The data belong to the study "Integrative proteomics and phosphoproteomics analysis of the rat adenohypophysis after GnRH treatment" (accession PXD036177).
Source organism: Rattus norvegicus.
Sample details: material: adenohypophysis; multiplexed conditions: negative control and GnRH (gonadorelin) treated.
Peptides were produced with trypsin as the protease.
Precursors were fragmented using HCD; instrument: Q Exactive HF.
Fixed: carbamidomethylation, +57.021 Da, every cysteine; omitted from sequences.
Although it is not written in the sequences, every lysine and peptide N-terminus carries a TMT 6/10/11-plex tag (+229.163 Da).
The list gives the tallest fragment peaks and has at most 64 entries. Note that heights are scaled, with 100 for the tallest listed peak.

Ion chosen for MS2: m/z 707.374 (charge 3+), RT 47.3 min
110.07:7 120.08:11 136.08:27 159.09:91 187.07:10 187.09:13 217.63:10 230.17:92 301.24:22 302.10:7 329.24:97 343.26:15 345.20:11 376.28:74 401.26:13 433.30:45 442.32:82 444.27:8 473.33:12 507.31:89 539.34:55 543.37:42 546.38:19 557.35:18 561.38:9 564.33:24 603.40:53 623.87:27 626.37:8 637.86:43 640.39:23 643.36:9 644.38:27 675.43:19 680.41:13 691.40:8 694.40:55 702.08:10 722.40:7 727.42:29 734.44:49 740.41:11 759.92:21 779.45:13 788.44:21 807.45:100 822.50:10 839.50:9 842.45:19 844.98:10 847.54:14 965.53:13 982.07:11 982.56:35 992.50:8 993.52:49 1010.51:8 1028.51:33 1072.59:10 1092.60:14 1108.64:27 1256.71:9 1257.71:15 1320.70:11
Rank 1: VLN(deam)SYWVGEDSTYK [99%]
Modifications: deamidation on N3
Formula: C92[13C]8H148N18[15N]2O30
Share of listed intensity explained: 52%
Cleavages seen: 12 of 13
Precursor neutral mass: 2119.100 Da
Stretches of unproven order: G8-E9
Labelled peaks: 136.08 (immonium Y) | 159.09 (immonium W) | 187.07 (internal GE) | 230.17 (tag ion) | 301.24 (a1) | 302.10 (internal GED) | 329.24 (b1) | 376.28 (y1) | 442.32 (b2) | 539.34 (y2) | 557.35 (b3) | 626.37 (b4-H2O) | 640.39 (y3) | 644.38 (b4) | 727.42 (y4) | 779.45 (a5) | 807.45 (b5) | 842.45 (y5) | 965.53 (a6) | 993.52 (b6) | 1010.51 (y7-H2O) | 1028.51 (y7) | 1092.60 (b7)